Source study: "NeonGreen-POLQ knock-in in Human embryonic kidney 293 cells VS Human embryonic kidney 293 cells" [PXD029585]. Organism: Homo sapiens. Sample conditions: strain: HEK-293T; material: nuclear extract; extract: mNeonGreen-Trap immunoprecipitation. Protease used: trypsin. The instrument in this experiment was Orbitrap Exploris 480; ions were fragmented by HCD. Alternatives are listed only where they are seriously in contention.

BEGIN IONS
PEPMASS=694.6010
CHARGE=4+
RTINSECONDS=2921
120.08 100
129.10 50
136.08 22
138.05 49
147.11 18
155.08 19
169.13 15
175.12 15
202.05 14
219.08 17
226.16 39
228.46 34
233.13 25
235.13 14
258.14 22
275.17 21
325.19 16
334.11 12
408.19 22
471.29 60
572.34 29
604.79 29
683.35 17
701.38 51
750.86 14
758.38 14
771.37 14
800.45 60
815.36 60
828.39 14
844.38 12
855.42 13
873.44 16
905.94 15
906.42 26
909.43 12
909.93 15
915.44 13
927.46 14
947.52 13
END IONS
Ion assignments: {"147.11": "y1", "275.17": "y2", "471.29": "y4", "572.34": "y5", "701.38": "y6", "800.45": "y7", "947.52": "y8", "219.08": "b2", "334.11": "b3", "828.39": "b8", "927.46": "b9", "750.86": "b14(2+)", "129.10": "y1-18", "258.14": "y2-17", "155.08": "b2-64", "905.94": "b17-18(2+)", "906.42": "b17-17(2+)", "226.16": "internal-PK", "325.19": "internal-PVQ", "120.08": "immonium F"}
Call: AM(ox)DTPKPAVSDEKNINTFVETPVQK
Est. probability: 0.99
Molecular formula: C120H195N31O42S
Precursor mass error: -1.7 ppm
Bonds covered: 12 of 24
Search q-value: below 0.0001
Protein: Proliferation marker protein Ki-67 (MKI67, P46013)
Residues: 2386-2410
Measured neutral mass: 2774.375 Da
Stretches of unproven order: A1-M2, T4-A8, S10-N14, I15-T17, P22-V23